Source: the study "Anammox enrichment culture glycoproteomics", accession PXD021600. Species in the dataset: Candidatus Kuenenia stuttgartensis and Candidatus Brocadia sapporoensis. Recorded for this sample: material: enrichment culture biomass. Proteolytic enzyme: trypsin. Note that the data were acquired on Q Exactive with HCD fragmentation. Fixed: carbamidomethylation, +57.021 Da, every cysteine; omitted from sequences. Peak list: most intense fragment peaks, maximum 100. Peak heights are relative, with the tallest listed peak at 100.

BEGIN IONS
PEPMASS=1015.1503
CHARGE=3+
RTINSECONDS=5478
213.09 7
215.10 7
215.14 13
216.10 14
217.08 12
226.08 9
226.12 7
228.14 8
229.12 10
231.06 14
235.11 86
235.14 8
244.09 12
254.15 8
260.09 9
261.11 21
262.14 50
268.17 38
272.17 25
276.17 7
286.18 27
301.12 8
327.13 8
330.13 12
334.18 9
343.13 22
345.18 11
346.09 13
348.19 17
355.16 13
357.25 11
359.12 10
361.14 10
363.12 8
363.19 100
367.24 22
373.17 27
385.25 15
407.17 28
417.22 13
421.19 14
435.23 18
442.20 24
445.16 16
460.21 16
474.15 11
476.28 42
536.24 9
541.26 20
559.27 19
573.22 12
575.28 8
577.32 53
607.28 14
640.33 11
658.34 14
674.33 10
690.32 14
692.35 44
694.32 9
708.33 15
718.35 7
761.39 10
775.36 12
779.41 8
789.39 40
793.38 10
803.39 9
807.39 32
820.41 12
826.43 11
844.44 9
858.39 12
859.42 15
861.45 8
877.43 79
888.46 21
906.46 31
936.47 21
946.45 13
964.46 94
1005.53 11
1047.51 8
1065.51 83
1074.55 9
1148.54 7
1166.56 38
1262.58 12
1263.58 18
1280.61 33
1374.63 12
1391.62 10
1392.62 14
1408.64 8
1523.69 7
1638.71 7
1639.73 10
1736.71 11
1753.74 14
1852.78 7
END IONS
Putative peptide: AYLSGDTVVVSVVDDDQNTTSGQDTLTDK (0.99)
PTMs: none
Formula: C126H203N33O54
Backbone bonds with an ion: 22 of 28
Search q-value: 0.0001
Measured neutral mass: 3042.429 Da
Ions assigned: 215.10 (int. VD); 215.14 (int. TL); 216.10 (int. NT); 217.08 (int. DT); 231.06 (int. DD); 235.11 (b2); 244.09 (int. DQ); 260.09 (int. SGD); 262.14 (y2); 268.17 (int. VVS-H2O); 286.18 (int. VVS); 330.13 (int. VDD); 345.18 (y3-H2O); 346.09 (int. DDD); 348.19 (b3); 359.12 (int. DDQ); 361.14 (int. SGDT); 363.19 (y3); 373.17 (int. LSGD); 385.25 (int. VVVS); 417.22 (b4-H2O); 435.23 (b4); 445.16 (int. VDDD); 474.15 (int. DDDQ); 476.28 (y4); 577.32 (y5); 607.28 (b6); 674.33 (y6-H2O); 690.32 (b7-H2O); 692.35 (y6); 708.33 (b7); 789.39 (b8-H2O); 803.39 (y7-NH3); 807.39 (b8); 820.41 (y7); 859.42 (y8-H2O); 877.43 (y8); 888.46 (b9-H2O); 906.46 (b9); 946.45 (y9-H2O); 964.46 (y9); 1005.53 (b10); 1047.51 (y10-H2O); 1065.51 (y10); 1074.55 (b11-H2O); 1148.54 (y11-H2O); 1166.56 (y11); 1262.58 (y12-H2O); 1263.58 (y12-NH3); 1280.61 (y12); 1391.62 (y13-NH3); 1392.62 (y13-NH3 iso1); 1523.69 (y14); 1638.71 (y15); 1736.71 (y16-NH3); 1753.74 (y16)